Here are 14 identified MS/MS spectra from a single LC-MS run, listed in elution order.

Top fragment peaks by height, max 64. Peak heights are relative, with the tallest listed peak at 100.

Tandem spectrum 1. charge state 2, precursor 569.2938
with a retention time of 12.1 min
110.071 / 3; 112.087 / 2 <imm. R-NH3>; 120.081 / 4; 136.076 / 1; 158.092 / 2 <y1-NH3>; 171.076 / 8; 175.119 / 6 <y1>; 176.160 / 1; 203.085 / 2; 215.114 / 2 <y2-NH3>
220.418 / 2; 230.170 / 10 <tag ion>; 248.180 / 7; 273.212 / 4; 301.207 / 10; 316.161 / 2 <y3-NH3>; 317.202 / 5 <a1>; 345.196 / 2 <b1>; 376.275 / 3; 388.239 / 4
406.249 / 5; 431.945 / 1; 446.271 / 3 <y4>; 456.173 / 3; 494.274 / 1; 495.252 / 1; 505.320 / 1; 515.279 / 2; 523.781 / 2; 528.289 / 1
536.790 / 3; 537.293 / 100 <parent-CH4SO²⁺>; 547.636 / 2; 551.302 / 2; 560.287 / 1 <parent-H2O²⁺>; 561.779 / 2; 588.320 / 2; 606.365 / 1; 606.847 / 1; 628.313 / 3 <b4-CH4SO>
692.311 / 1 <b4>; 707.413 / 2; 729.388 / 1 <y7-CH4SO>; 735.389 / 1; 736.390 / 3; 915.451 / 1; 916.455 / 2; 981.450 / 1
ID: [TMT6plex]-DM[Oxidation]AEITGR - 0.90
Mods: a TMT 6/10/11-plex tag on the N-terminus and oxidation on M2
Molecular formula: C43[13C]4H81N12[15N]O17S
Calculated monoisotopic mass: 1136.5699 Da
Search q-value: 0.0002
Stretches of unproven order: M2-E4, I5-G7

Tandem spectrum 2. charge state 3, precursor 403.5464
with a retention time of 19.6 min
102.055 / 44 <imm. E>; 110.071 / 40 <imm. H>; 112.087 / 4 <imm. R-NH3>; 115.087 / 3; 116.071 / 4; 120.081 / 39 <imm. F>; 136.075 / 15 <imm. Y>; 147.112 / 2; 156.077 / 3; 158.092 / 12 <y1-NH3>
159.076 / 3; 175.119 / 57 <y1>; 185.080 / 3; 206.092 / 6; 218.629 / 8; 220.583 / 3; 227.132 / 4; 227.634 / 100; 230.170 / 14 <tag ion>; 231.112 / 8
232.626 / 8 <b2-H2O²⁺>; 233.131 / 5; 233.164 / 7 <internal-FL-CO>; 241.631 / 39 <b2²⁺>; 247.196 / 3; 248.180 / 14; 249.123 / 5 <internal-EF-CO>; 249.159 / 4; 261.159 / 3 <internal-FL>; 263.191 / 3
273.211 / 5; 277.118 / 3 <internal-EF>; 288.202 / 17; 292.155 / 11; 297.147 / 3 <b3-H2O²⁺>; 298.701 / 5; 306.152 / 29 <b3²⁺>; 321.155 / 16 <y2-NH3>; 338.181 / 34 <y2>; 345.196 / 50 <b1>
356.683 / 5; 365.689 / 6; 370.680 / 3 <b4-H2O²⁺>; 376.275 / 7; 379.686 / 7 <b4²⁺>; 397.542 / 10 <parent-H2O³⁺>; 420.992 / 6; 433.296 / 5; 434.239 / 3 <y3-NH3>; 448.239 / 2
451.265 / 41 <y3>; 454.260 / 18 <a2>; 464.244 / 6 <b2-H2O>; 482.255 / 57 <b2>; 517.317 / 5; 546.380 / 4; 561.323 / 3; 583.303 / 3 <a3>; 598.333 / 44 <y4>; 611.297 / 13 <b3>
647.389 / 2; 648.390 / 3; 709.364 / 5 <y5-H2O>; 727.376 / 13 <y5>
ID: [TMT6plex]-DHEFLYR - 0.99
Mods: a TMT 6/10/11-plex tag on the N-terminus
Molecular formula: C53[13C]4H82N13[15N]O15
Calculated monoisotopic mass: 1207.6189 Da
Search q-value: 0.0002
Stretches of unproven order: none

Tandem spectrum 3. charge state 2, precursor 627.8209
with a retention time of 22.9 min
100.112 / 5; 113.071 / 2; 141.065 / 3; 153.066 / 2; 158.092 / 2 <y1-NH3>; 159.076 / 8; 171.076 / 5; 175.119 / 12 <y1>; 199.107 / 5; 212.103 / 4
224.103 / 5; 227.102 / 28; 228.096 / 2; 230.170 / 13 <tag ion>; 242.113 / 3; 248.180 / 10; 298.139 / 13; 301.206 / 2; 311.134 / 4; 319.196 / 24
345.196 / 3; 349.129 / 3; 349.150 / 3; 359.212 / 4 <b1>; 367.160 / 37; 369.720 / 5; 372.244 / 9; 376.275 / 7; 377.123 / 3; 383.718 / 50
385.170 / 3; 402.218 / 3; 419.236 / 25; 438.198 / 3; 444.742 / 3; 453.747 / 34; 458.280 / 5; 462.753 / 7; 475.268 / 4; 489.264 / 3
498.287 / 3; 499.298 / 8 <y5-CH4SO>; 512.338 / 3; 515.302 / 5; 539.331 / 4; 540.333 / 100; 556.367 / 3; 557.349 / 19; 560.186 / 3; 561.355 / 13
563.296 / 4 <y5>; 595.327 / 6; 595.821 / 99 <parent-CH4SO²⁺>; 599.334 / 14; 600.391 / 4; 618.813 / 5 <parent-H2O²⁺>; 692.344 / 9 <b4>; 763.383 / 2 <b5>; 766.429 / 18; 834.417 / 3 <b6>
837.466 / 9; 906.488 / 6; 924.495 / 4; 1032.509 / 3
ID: [TMT6plex]-EAFDAAM[Oxidation]VR - 0.90
Mods: a TMT 6/10/11-plex tag on the N-terminus and oxidation on M7
Molecular formula: C51[13C]4H88N13[15N]O17S
Calculated monoisotopic mass: 1253.6277 Da
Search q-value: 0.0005
Source protein: Phosphoribosylglycinamide formyltransferase (purN, A0A6P1ZHU8)
Location: 65-73
Stretches of unproven order: A2-D4, M7-V8

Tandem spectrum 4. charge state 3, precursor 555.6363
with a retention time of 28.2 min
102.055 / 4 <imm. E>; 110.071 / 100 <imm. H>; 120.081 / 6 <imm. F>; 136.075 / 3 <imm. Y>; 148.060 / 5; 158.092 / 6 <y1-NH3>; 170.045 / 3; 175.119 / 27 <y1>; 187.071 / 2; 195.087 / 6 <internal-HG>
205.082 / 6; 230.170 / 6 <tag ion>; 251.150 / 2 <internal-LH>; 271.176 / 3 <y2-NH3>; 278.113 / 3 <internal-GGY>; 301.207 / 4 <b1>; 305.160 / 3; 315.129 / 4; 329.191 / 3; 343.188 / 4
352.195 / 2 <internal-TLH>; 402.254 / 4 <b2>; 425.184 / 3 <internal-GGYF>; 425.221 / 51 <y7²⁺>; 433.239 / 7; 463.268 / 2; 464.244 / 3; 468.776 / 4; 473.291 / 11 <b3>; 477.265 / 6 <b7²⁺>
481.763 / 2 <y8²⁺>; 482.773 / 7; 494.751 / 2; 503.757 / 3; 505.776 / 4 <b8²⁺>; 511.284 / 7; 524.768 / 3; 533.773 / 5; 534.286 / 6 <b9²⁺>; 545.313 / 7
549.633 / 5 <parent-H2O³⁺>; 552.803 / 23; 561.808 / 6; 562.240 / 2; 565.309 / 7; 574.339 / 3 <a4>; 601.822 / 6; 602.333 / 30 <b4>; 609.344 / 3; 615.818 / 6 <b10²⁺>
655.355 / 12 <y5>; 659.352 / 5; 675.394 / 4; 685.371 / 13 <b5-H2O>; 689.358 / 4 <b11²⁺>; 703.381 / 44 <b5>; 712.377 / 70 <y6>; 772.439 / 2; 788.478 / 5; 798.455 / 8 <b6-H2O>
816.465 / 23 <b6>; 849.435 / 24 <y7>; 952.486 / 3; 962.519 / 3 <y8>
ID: [TMT6plex]-ATAETLHGGYFIR - 0.99
Mods: a TMT 6/10/11-plex tag on the N-terminus
Molecular formula: C73[13C]4H118N19[15N]O21
Calculated monoisotopic mass: 1663.8885 Da
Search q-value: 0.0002
Source protein: SufD family Fe-S cluster assembly protein (DQK91_11755, A0A6P1ZIQ2)
Location: 102-114
Stretches of unproven order: none

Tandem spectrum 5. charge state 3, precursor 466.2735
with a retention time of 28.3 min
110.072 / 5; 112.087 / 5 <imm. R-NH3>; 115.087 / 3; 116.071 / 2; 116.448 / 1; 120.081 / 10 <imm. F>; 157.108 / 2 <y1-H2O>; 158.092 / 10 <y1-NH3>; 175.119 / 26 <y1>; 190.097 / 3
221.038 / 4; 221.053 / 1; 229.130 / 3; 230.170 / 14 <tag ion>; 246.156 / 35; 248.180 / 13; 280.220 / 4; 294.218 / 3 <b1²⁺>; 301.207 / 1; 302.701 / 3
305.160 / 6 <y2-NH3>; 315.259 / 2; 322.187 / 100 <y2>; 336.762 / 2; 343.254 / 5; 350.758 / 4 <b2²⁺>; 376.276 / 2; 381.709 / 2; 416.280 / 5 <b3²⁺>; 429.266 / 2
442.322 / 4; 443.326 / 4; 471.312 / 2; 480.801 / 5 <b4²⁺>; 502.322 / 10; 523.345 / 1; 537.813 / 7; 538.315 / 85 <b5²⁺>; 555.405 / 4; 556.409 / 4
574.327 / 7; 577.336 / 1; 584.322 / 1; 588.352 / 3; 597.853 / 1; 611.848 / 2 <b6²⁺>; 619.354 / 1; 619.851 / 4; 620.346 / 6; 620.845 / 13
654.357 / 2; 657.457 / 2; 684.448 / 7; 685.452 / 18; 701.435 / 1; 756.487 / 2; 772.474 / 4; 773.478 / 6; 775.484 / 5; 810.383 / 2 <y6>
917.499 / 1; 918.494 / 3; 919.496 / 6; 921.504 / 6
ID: [TMT6plex]-K[TMT6plex]LMEDFR - 0.99
Mods: a TMT 6/10/11-plex tag on the N-terminus and a TMT 6/10/11-plex tag on K1
Molecular formula: C57[13C]8H107N13[15N]2O16S
Calculated monoisotopic mass: 1395.7950 Da
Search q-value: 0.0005
Source protein: Multidrug transporter (DQK91_16395, A0A6P1ZCX5)
Location: 70-76
Stretches of unproven order: none

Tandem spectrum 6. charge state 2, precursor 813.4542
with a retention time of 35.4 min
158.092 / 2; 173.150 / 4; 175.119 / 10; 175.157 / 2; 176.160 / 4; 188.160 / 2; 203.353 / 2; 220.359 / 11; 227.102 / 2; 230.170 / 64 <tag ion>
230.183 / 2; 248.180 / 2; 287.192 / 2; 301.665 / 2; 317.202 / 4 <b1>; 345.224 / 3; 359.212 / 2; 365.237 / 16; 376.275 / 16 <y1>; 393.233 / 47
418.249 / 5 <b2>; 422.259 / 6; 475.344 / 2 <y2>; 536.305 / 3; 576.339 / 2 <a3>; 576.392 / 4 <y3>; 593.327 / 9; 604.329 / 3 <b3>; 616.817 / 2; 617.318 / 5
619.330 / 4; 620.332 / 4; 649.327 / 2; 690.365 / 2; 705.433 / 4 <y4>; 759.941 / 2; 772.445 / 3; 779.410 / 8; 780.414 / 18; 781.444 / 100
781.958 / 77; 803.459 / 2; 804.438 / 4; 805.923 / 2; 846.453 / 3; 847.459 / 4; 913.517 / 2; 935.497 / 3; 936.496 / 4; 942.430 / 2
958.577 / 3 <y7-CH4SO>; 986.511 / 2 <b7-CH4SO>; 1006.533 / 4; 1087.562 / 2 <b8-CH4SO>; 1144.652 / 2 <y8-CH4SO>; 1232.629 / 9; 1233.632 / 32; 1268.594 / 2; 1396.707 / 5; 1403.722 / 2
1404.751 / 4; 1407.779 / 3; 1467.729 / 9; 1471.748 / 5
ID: [TMT6plex]-STWGM[Oxidation]IETVK[TMT6plex] - 0.90
Mods: a TMT 6/10/11-plex tag on the N-terminus, oxidation on M5 and a TMT 6/10/11-plex tag on K10
Molecular formula: C67[13C]8H122N14[15N]2O21S
Calculated monoisotopic mass: 1624.8900 Da
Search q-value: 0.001
Source protein: 50S ribosomal protein L30 (rpmD, A0A6P1ZDA6)
Location: 40-49
Stretches of unproven order: G4-I6

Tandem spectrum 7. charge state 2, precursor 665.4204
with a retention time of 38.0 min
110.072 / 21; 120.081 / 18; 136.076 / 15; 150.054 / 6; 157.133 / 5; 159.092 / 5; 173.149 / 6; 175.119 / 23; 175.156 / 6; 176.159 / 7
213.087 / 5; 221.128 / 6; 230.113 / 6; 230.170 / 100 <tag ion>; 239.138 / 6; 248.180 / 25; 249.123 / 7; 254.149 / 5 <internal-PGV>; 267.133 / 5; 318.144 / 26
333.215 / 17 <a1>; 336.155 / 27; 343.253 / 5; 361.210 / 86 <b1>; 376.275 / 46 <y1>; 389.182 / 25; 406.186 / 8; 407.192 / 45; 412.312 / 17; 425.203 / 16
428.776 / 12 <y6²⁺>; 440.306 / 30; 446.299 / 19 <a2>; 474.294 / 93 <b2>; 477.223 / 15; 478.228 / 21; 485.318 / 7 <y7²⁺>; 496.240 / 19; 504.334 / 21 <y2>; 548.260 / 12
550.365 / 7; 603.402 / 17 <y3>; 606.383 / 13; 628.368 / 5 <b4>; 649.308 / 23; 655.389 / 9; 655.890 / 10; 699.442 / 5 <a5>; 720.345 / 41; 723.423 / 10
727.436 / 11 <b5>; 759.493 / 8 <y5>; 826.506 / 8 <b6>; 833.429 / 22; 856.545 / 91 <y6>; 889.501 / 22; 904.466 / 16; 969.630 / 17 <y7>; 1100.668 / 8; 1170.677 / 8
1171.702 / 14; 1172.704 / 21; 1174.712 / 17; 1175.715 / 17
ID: [TMT6plex]-MLPGVVQK[TMT6plex] - 0.99
Mods: a TMT 6/10/11-plex tag on the N-terminus and a TMT 6/10/11-plex tag on K8
Molecular formula: C55[13C]8H110N12[15N]2O14S
Calculated monoisotopic mass: 1328.8256 Da
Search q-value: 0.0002
Stretches of unproven order: none

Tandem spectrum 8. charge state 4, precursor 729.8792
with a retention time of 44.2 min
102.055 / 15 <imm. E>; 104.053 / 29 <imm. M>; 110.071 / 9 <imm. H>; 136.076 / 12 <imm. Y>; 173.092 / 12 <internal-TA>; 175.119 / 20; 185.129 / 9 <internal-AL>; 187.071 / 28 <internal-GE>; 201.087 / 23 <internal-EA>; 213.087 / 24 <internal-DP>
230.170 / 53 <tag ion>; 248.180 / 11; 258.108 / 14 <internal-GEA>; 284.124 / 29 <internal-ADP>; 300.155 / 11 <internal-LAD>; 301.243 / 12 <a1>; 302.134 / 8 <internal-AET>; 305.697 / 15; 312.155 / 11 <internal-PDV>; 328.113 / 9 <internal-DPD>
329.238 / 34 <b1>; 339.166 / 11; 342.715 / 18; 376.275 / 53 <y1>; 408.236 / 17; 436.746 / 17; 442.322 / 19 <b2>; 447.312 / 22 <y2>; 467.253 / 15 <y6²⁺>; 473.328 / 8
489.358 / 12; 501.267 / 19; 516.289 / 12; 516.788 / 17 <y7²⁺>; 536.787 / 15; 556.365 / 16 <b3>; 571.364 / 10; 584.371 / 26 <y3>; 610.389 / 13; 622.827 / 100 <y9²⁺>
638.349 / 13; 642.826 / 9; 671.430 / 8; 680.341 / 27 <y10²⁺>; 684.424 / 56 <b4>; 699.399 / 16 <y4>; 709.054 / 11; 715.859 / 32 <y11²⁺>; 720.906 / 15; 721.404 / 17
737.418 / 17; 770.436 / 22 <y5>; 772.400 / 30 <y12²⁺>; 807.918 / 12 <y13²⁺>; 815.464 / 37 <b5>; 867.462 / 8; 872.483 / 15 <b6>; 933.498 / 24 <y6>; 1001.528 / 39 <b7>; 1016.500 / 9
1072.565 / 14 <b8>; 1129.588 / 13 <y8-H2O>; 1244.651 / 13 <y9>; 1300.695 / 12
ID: [TMT6plex]-VLNQMGEAETALADPDVYADHAK[TMT6plex] - 0.99
Mods: a TMT 6/10/11-plex tag on the N-terminus and a TMT 6/10/11-plex tag on K23
Molecular formula: C121[13C]8H204N30[15N]2O42S
Calculated monoisotopic mass: 2915.4741 Da
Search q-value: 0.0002
Source protein: ABC transporter ATP-binding protein (DQK91_09845, A0A6P1ZGQ5)
Location: 604-626
Stretches of unproven order: E9-T10, P15-D16

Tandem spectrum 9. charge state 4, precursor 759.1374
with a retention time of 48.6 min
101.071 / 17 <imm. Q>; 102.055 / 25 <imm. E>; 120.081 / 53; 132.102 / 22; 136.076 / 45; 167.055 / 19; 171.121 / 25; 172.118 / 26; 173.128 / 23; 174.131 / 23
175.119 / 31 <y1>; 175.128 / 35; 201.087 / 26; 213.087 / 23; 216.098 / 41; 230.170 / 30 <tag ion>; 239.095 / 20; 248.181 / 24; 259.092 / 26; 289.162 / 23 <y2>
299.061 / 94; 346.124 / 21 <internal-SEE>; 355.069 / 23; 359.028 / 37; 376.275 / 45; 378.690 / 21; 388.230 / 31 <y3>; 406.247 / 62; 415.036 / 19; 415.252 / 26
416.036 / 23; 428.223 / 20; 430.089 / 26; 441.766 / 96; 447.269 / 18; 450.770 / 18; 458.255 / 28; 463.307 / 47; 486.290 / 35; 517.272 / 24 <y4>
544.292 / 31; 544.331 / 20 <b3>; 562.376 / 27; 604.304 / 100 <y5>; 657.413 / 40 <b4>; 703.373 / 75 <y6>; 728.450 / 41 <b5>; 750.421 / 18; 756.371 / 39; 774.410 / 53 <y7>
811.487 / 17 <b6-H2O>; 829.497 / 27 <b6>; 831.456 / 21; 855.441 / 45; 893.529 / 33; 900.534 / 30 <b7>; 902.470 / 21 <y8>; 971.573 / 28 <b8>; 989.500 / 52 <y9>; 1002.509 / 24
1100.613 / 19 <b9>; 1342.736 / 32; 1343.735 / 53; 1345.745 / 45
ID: [TMT6plex]-VQSIATAAEEQSAASEEISQAVSEVNR - 0.99
Mods: a TMT 6/10/11-plex tag on the N-terminus
Molecular formula: C122[13C]4H210N35[15N]O50
Calculated monoisotopic mass: 3032.5101 Da
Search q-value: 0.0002
Stretches of unproven order: V1-S3, E10-I18

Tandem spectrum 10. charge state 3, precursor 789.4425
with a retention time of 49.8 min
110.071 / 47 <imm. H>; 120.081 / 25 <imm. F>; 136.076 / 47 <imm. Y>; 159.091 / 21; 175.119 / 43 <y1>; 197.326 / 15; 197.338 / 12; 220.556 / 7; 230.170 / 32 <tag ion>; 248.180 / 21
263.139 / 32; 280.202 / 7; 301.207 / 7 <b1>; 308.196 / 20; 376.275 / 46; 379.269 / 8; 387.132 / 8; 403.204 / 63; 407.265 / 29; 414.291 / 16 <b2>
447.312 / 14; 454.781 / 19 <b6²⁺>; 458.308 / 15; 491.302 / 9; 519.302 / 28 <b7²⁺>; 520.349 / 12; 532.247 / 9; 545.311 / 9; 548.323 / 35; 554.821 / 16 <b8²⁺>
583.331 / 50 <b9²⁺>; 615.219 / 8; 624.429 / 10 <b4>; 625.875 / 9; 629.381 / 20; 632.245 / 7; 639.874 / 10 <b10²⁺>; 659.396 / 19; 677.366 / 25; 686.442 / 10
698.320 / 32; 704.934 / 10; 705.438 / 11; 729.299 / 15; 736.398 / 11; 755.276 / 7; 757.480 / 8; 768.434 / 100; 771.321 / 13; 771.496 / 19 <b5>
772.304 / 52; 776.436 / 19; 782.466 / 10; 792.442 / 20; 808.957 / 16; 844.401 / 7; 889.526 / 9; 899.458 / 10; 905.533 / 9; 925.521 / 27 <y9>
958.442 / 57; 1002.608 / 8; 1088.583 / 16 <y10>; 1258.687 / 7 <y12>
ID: [TMT6plex]-ALPIFHEAGIYPAANLGINR - 0.99
Mods: a TMT 6/10/11-plex tag on the N-terminus
Molecular formula: C107[13C]4H173N28[15N]O28
Calculated monoisotopic mass: 2365.3109 Da
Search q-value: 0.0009
Stretches of unproven order: P3-I4, P12-N19

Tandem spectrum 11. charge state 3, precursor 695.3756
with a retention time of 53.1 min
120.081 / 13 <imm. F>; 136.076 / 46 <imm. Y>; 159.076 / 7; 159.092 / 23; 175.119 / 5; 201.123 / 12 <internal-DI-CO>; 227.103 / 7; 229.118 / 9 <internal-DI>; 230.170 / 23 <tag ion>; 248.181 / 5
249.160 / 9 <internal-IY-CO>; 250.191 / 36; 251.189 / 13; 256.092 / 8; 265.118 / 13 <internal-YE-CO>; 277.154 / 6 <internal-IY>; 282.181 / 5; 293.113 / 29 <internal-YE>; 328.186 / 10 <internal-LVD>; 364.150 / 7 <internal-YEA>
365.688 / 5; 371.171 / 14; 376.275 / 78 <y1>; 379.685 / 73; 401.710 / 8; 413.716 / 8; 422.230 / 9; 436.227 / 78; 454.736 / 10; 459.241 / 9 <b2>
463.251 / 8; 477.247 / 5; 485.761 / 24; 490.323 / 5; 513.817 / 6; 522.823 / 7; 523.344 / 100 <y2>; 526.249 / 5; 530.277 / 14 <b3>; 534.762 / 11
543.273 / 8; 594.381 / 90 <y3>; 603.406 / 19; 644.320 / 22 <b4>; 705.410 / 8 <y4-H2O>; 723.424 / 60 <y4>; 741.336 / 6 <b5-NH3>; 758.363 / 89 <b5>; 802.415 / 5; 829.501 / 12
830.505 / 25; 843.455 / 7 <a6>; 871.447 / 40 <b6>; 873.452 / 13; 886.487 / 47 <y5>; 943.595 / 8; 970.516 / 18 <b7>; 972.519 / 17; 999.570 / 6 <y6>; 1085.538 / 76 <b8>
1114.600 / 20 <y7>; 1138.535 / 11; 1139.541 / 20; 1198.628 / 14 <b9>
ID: [TMT6plex]-DNANNLVDIYEAFK[TMT6plex] - 0.99
Mods: a TMT 6/10/11-plex tag on the N-terminus and a TMT 6/10/11-plex tag on K14
Molecular formula: C88[13C]8H148N20[15N]2O29
Calculated monoisotopic mass: 2083.0992 Da
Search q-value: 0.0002
Stretches of unproven order: D1-N2

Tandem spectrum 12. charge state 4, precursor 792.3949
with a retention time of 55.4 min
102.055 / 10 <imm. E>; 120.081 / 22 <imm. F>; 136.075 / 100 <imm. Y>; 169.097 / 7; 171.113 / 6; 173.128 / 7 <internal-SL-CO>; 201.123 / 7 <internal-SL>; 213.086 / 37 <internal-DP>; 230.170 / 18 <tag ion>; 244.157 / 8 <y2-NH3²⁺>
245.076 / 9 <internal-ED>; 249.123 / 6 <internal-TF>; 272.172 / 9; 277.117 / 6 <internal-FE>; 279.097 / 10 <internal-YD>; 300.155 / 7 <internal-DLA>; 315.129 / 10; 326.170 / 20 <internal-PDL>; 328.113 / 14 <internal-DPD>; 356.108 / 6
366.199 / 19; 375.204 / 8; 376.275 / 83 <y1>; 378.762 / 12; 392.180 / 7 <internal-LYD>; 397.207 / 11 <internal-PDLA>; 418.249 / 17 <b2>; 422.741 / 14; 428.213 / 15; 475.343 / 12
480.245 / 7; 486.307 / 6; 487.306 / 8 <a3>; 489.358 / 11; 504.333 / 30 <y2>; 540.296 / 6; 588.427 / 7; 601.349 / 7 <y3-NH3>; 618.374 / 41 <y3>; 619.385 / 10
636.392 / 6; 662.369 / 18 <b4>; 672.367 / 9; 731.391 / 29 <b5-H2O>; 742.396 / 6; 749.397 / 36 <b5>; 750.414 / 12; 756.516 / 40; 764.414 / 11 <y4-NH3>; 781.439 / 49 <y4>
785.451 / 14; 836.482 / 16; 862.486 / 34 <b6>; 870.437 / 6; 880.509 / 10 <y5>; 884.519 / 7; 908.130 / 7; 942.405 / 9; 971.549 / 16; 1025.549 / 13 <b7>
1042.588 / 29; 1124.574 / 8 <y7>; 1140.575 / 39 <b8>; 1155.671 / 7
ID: [TMT6plex]-TSPFSLYDPDLATFEEDEVYNQK[TMT6plex] - 0.99
Mods: a TMT 6/10/11-plex tag on the N-terminus and a TMT 6/10/11-plex tag on K23
Molecular formula: C138[13C]8H214N28[15N]2O48
Calculated monoisotopic mass: 3165.5436 Da
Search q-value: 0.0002
Source protein: Argininosuccinate synthase (argG, A0A6P1ZFM9)
Location: 356-378
Stretches of unproven order: T1-S2, P3-F4, P9-E16, D17-E18

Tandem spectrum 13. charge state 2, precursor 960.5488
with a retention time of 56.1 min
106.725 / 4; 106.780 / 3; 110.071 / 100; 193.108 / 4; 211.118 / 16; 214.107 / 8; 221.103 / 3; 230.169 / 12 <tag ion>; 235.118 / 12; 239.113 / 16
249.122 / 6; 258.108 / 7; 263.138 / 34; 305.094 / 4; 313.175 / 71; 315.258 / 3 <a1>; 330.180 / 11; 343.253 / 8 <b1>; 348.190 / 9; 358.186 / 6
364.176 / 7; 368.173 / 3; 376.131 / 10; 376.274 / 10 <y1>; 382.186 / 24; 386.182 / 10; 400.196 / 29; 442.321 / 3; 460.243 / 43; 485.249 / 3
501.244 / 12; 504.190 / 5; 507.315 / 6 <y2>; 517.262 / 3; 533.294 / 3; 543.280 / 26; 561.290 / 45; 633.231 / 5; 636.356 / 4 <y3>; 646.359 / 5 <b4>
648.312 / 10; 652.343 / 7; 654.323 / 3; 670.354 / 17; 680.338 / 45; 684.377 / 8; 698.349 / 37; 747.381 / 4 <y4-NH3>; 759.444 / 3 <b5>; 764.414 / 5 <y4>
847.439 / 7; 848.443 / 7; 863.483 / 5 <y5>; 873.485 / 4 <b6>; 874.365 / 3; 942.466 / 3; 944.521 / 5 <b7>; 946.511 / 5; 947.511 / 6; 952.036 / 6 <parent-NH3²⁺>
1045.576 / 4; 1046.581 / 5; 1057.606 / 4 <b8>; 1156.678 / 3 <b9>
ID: [TMT6plex]-LSSELNAIVQEMK[TMT6plex] - 0.90
Mods: a TMT 6/10/11-plex tag on the N-terminus and a TMT 6/10/11-plex tag on K13
Molecular formula: C78[13C]8H148N18[15N]2O26S
Calculated monoisotopic mass: 1919.0803 Da
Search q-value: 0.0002
Stretches of unproven order: S2-E4

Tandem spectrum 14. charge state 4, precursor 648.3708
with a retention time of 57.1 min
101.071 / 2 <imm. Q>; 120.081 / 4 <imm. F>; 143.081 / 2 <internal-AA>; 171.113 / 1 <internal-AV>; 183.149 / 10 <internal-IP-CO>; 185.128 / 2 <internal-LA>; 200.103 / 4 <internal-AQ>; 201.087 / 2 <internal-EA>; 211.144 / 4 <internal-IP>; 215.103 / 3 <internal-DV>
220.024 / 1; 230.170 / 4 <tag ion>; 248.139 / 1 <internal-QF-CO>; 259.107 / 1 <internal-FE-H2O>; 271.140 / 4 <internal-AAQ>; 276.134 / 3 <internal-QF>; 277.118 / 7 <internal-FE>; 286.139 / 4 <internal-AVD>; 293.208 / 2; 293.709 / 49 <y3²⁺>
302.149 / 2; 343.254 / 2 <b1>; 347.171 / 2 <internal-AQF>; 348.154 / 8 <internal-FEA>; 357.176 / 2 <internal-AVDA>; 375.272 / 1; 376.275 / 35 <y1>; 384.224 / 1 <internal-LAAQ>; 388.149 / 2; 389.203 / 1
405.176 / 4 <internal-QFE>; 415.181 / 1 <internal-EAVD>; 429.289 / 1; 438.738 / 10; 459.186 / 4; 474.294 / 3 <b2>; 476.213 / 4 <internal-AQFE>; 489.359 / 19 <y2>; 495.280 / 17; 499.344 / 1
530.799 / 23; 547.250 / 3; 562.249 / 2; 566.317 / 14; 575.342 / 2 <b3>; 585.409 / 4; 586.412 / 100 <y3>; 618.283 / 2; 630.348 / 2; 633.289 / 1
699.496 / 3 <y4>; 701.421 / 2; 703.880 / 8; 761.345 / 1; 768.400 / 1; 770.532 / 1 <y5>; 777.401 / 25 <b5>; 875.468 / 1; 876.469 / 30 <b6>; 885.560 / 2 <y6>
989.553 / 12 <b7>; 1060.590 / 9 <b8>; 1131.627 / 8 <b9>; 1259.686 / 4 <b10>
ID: [TMT6plex]-IMTSDVLAAQFEAVDAIPLK[TMT6plex] - 0.99
Mods: a TMT 6/10/11-plex tag on the N-terminus and a TMT 6/10/11-plex tag on K20
Molecular formula: C112[13C]8H198N24[15N]2O34S
Calculated monoisotopic mass: 2589.4494 Da
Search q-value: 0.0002
Source protein: C4-dicarboxylate ABC transporter (DQK91_02275, A0A6P1ZQB6)
Location: 171-190
Stretches of unproven order: S4-D5, F11-V14

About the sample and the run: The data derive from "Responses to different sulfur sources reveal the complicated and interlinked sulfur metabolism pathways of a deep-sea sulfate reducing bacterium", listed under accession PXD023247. The sample was taken from Oceanidesulfovibrio marinus. Protease used: trypsin. Peptides were fragmented with HCD and the spectra were recorded on Q Exactive Plus.